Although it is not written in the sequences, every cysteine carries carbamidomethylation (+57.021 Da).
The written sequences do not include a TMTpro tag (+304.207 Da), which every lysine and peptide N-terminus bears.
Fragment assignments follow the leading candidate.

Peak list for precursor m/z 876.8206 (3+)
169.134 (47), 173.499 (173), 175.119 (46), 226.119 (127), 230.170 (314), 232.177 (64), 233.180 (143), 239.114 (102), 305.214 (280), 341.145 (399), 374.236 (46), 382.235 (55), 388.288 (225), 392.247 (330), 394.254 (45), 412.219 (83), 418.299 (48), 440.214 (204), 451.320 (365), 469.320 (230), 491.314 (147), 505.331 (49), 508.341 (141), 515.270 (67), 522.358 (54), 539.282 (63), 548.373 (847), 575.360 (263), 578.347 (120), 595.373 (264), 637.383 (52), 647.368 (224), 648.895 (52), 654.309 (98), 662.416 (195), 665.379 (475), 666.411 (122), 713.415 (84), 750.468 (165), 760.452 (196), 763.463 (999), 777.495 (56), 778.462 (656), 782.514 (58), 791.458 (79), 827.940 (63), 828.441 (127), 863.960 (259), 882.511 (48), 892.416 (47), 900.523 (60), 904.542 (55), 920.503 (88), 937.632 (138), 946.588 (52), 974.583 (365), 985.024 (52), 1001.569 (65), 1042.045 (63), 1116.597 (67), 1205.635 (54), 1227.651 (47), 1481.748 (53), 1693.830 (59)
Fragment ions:
- 451.320: y1 +K
- 508.341: y2 +G
- 595.373: y3 +S
- 666.411: y4 +A
- 763.463: y5 +P
- 382.235: y5++
- 900.523: y6 +H
- 1001.569: y7 +T
- 1116.597: y8 +D
- 827.940: y13++
- 392.247: b1 +S
- 491.314: b2 +V
- 578.347: b3 +S
- 665.379: b4 +S
- 778.462: b5 +I
- 974.583: b7 +PV
- 882.511: y6-H2O
- 647.368: b4-H2O
- 760.452: b5-H2O
- 637.383: a4
- 750.468: a5
- 946.588: a7
- 226.119: PQ internal
- 239.114: TH internal
- 341.145: PQD internal
- 440.214: VPQD internal
- 539.282: PQDVV internal
- 654.309: PQDVVD internal
- 305.214: intact tag
Interpretation: SVSSIPVPQDVVDTHPASGK
Certainty: 99%
Other candidates: n/a
Elemental formula: C103[13C]14H192N26[15N]4O37
Theoretical neutral mass: 2627.4416 Da
Error: -0.6 ppm
Matched intensity: 59%
Measured neutral mass: 2627.440 Da

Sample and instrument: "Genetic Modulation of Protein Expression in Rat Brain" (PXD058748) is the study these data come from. The sample material stems from Rattus norvegicus. Recorded for this sample: material: whole brain. Enzyme: trypsin. Fragmentation by HCD; spectra measured on Orbitrap Fusion.